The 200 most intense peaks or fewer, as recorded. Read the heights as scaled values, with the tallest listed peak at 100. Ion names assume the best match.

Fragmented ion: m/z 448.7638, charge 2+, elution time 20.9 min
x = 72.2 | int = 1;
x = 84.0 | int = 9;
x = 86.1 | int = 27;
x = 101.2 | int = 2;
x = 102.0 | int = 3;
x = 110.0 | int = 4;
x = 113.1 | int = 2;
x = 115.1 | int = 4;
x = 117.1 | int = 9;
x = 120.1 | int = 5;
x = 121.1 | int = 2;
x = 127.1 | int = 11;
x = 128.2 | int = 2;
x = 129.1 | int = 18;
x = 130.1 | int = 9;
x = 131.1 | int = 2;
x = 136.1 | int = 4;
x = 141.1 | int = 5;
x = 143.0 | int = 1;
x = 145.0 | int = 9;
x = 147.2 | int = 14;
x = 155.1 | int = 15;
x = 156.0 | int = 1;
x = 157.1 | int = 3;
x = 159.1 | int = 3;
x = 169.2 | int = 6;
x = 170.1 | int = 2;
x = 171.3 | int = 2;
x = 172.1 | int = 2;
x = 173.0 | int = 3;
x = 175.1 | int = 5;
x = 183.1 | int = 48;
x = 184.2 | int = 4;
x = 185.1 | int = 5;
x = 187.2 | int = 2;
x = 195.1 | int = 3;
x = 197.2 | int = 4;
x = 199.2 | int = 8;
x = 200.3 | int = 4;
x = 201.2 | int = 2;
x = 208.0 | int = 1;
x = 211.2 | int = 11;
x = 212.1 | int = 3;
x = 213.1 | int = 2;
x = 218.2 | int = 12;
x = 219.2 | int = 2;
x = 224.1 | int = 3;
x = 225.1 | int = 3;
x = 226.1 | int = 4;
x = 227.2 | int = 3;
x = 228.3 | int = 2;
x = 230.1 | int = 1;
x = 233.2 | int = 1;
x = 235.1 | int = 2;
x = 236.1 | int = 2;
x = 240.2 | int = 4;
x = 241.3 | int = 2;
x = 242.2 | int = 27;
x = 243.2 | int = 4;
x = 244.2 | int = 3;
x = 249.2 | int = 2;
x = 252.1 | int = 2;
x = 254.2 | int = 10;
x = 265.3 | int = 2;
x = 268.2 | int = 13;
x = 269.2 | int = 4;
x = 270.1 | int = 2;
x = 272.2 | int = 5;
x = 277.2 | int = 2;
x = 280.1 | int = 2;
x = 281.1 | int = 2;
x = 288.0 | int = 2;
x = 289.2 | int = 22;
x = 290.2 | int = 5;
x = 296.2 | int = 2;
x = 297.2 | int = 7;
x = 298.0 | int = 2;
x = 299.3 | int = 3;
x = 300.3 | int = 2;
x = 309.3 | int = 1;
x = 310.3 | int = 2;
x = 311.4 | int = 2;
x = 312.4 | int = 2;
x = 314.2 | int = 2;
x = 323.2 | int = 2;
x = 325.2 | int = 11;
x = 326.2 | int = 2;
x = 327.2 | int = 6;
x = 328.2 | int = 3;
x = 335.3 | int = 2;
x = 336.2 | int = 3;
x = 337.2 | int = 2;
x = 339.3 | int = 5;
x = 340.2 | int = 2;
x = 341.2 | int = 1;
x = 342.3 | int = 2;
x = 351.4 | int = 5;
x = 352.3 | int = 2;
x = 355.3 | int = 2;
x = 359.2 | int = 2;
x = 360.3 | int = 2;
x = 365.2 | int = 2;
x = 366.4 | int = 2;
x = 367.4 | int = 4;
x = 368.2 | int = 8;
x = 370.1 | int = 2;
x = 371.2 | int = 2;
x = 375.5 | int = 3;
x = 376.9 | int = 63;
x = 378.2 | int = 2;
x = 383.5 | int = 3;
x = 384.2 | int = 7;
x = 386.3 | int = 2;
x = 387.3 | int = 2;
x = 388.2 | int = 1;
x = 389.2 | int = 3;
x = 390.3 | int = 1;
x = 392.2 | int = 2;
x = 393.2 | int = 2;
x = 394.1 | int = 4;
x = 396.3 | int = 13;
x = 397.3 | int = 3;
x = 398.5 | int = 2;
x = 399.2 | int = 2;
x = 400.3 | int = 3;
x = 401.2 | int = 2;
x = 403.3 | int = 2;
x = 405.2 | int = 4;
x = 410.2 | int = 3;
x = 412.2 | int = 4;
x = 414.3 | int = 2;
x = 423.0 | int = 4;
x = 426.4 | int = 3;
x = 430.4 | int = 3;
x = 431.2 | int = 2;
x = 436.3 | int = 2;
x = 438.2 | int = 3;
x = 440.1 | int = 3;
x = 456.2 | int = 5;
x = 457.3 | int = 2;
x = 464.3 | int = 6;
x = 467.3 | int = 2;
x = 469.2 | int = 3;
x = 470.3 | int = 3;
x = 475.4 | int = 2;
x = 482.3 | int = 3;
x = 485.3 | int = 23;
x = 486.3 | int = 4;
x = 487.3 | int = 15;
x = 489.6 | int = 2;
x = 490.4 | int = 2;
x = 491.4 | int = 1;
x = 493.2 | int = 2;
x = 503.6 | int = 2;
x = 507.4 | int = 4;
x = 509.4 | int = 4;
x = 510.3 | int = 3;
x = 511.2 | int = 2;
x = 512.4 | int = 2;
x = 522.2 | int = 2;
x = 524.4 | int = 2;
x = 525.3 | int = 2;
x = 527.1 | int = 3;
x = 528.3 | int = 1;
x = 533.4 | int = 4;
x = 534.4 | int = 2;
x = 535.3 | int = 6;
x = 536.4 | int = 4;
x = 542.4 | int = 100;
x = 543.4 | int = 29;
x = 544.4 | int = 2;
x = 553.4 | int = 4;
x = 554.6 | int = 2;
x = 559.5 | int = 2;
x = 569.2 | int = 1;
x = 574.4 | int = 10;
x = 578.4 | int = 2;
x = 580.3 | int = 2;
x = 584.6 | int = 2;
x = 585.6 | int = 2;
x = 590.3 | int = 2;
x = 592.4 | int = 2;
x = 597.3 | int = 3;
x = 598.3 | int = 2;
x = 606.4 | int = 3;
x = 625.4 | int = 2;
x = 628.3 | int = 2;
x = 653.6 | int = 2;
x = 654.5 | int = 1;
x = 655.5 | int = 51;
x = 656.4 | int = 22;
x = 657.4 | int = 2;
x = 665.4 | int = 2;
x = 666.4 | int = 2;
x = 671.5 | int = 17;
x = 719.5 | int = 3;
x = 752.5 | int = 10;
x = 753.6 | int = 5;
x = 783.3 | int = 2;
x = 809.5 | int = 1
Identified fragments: 147.2 -> y1, 218.2 -> y2, 289.2 -> y3, 485.3 -> y5, 542.4 -> y6, 655.5 -> y7, 752.5 -> y8, 376.9 -> y8++, 145.0 -> b2, 242.2 -> b3, 355.3 -> b4, 412.2 -> b5, 509.4 -> b6, 129.1 -> y1-H2O, 127.1 -> b2-H2O, 224.1 -> b3-H2O, 117.1 -> a2, 327.2 -> a4, 86.1 -> imm. L/I, 486.3 -> y5 iso1, 543.4 -> y6 iso1, 656.4 -> y7 iso1, 753.6 -> y8 iso1
Putative peptide: SGPLGPVAAK
Certainty: very strong
Modified residues: none
Elemental formula: C40H69N11O12
Calculated monoisotopic mass: 895.5127 Da
Mass error: +0.4 ppm
Bond coverage: 8 of 9
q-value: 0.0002
Protein match: Uncharacterized protein (TGME49_222350, S8GJP0)
Location: 14-23
Organism: Toxoplasma gondii
Precursor neutral mass: 895.513 Da

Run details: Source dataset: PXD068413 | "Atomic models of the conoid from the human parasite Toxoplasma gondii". The sample under study is from Toxoplasma gondii. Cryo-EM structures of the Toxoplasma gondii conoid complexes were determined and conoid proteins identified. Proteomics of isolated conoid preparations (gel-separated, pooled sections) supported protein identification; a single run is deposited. The sample was digested using trypsin. Acquisition instrument: Orbitrap Eclipse. Fragment tolerance: 0.5 m/z.